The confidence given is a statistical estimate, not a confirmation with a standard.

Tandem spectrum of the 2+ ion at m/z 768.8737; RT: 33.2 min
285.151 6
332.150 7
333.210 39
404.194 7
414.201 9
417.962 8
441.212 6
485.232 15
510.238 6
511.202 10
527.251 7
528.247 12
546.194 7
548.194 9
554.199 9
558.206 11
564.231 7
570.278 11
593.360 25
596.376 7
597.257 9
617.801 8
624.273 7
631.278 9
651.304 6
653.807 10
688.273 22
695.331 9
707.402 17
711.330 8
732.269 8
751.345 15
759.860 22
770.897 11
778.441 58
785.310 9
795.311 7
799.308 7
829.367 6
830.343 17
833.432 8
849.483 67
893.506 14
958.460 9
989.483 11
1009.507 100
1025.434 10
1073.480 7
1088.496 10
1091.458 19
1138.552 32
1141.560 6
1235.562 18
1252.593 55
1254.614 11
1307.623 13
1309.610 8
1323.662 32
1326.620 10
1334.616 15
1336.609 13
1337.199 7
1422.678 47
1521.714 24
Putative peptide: (+43.01)-AVANEC(+57.02)AANFISVK
Est. probability: 85%
Next best: -
Formula: C65H105N19O22S
Precursor error: -4.8 ppm
Explained intensity: 60%
Protein match: Cell division control protein 48 (PDIGIT_LOCUS14113, A0A9W4XYZ5)
Protein positions: 548-561
Organism: Periconia digitata
Assignments: 333.210 (y3), 593.360 (y5), 707.402 (y6), 778.441 (y7), 849.483 (y8), 1009.507 (y9), 1138.552 (y10), 1252.593 (y11), 1323.662 (y12), 1422.678 (y13), 285.151 (b3), 528.247 (b5), 688.273 (b6), 830.343 (b8), 1091.458 (b10), 1235.562 (y11-NH3), 617.801 (y11-H2O²⁺), 653.807 (y12-NH3²⁺), 510.238 (b5-H2O), 759.860 (prec-H2O²⁺), 404.194 (internal-AANF)

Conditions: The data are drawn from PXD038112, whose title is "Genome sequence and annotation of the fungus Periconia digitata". Sampled organism(s): Periconia digitata. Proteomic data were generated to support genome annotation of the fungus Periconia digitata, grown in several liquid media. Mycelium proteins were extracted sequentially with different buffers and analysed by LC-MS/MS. The sample: strain: Y3 (CNCM I-4278); material: mycelium. The proteins underwent trypsin digestion. Note that the instrument was timsTOF Pro.